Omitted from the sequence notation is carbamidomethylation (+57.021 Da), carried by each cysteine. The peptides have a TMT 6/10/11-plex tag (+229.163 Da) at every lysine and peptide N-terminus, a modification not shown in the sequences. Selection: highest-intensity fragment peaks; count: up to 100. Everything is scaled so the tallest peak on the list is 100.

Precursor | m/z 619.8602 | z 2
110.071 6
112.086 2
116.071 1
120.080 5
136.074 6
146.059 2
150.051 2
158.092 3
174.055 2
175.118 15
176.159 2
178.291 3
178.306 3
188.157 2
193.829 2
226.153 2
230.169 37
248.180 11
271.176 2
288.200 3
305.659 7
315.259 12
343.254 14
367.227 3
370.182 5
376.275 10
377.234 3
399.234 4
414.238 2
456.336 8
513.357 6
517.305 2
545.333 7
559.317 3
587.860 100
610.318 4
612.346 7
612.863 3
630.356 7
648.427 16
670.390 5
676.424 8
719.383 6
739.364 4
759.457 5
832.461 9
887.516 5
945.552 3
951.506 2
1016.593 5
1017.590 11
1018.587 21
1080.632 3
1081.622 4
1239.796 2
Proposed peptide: ILGYM(ox)QLR (almost certain, 99%)
Calculated mass: 1237.7056 Da
Error: +0.2 ppm
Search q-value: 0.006
What each peak is: 112.086 (imm(R-17)), 136.074 (imm(Y)), 158.092 (y1-17), 175.118 (y1), 230.169 (cleaved tag), 271.176 (y2-17), 288.200 (y2), 315.259 (a1), 343.254 (b1), 399.234 (y3-17), 456.336 (b2), 513.357 (b3), 587.860 (precursor-64^2), 648.427 (a4), 676.424 (b4), 719.383 (y6-64), 759.457 (b5-64), 832.461 (y7-64), 887.516 (b6-64), 951.506 (b6)

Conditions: Species listed for the study: Homo sapiens and Mus musculus. The peptides result from digestion with trypsin. Fragmented using HCD.